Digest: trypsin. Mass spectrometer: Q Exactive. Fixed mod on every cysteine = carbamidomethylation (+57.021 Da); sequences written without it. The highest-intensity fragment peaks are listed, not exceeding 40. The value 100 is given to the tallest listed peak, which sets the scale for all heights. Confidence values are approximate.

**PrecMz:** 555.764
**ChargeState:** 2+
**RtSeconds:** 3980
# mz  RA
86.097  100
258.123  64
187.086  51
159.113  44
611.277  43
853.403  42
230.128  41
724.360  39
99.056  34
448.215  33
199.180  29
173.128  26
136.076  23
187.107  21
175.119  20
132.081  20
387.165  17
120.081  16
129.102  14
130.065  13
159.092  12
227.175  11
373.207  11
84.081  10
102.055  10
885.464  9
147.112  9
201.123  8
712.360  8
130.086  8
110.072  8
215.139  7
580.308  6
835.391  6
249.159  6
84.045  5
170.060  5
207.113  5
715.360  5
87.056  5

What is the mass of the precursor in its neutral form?
Result 1109.513 Da; calc: (m/z − 1.00728) × 2.

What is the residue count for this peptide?
Residues: 9.

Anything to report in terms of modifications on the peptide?
No reportable modification.

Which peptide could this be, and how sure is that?
AWELYGSER (very high, 99%)

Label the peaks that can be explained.
84.045 = immonium E-H2O, 86.097 = immonium L/I, 102.055 = immonium E, 136.076 = immonium Y, 159.092 = immonium W, 175.119 = y1, 230.128 = a2, 258.123 = b2, 387.165 = b3, 448.215 = y4, 611.277 = y5, 724.360 = y6, 835.391 = y7-H2O, 853.403 = y7

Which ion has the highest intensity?
The ion at m/z 86.097 is immonium L/I, corresponding to the immonium ion of leucine or isoleucine.

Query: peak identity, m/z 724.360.
The m/z 724.360 peak is y6, meaning the last 6 residues (LYGSER), charge 1+.

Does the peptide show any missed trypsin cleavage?
None present.

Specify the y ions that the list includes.
y1, y4, y5, y6 and y7.